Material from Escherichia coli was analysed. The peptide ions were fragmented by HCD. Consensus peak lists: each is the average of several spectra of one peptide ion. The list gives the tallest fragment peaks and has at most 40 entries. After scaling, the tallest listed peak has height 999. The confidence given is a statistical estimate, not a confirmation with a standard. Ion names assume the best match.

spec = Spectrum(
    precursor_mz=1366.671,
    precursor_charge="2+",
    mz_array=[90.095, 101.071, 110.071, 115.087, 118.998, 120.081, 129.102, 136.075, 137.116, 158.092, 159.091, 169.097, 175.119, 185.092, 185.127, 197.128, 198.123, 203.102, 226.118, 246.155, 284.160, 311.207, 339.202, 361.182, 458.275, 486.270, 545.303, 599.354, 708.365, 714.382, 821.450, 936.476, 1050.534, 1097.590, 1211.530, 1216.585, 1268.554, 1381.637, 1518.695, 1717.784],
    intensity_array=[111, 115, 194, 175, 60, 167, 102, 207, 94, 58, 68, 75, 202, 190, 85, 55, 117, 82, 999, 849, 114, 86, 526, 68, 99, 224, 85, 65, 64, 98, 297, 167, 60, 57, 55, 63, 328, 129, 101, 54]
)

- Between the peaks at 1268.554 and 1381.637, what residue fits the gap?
  Spacing 113.083 -> leucine or isoleucine (L/I), residue mass 113.084.

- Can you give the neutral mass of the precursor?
  The expression (m/z − 1.00728) × 2 evaluates to 2731.327 Da.

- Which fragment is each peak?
  m/z 101.071: imm(Q)
m/z 110.071: imm(H)
m/z 120.081: imm(F)
m/z 136.075: imm(Y)
m/z 158.092: y1-NH3
m/z 175.119: y1
m/z 185.092: b2-H2O
m/z 185.127: AL internal
m/z 197.128: VP internal
m/z 198.123: PQ-CO internal
m/z 203.102: b2
m/z 226.118: PQ internal
m/z 246.155: y2
m/z 284.160: b3-H2O
m/z 339.202: PQI internal
m/z 361.182: y3
m/z 486.270: PQIF internal
m/z 545.303: y5
m/z 599.354: PQIFI internal
m/z 708.365: y6
m/z 714.382: PQIFID internal
m/z 821.450: y7
m/z 936.476: y8
m/z 1211.530: y11
m/z 1268.554: y12
m/z 1381.637: y13
m/z 1518.695: y14
m/z 1717.784: y16

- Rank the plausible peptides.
  TTVPQIFIDAQHIGGCDDLYALDAR
P(correct): 99%

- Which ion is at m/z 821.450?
  At m/z 821.450 the ion is y7, which denotes the last 7 residues (LYALDAR), charge 1+.

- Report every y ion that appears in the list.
  y1, y2, y3, y5, y6, y7, y8, y11, y12, y13, y14 and y16.